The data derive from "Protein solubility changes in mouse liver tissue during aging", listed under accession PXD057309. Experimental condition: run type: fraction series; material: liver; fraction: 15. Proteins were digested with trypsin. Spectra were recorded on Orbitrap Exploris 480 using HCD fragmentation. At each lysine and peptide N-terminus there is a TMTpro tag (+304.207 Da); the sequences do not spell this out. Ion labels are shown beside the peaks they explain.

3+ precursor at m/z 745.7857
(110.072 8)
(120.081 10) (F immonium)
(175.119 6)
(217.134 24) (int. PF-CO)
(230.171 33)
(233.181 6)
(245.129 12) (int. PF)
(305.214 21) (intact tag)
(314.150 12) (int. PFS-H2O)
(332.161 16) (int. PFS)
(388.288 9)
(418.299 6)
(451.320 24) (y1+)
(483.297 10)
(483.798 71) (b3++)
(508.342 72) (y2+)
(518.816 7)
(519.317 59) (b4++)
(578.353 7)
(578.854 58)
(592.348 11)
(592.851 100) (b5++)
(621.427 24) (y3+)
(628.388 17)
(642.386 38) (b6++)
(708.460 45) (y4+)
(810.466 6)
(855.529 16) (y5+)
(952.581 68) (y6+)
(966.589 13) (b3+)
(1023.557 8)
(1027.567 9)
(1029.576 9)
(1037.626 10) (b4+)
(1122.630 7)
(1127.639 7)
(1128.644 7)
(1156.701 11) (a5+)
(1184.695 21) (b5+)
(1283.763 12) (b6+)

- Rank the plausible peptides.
  KNDAFVPFSIGK (99%)

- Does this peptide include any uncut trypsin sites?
  Total missed: 1 (after K1).